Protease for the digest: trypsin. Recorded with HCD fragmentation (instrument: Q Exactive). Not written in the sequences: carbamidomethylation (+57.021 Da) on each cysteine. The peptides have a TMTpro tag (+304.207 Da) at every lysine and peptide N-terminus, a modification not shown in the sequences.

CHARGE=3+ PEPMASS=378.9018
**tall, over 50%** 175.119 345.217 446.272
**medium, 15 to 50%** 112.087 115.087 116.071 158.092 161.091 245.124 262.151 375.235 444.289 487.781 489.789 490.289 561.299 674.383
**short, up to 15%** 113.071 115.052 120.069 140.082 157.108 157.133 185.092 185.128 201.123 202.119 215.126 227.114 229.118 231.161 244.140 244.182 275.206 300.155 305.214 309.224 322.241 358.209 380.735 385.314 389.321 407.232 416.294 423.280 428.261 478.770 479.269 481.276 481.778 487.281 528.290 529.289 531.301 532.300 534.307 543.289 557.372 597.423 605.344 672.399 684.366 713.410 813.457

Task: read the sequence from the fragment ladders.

The precursor at m/z 378.9018 with charge 3+ has a neutral mass of 1133.684 Da.

y ladder (C-terminus first), start = water + proton (19.018):
y1 175.119: +156.101 = R
y2 262.151: +87.032 = S
y3 375.235: +113.084 = L/I
y4 446.272: +71.037 = A
y5 561.299: +115.027 = D
y6 674.383: +113.084 = L/I
Gap between the last y ion and the whole peptide (MH+): 460.31 = R with the terminal +304.21

The matched peptide is RLDALSR, calculated mass 1133.684 Da. These steps cannot tell L from I.

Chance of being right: 0.99
Explained peaks:
112.087,Imm-R-NH3
157.108,y(1)-H2O
157.133,int(AL-CO)
158.092,y(1)-NH3
175.119,y(1)
185.128,int(AL)
201.123,int(LS)
215.126,y(4)-NH3++
229.118,int(LD)
231.161,b(1)++
244.140,y(2)-H2O
245.124,y(2)-NH3
262.151,y(2)
300.155,int(LDA)
305.214,whole tag
345.217,b(3)++
358.209,y(3)-NH3
375.235,y(3)
380.735,b(4)++
428.261,y(4)-H2O
446.272,y(4)
543.289,y(5)-H2O
557.372,b(2)-NH3
561.299,y(5)
672.399,b(3)-NH3
674.383,y(6)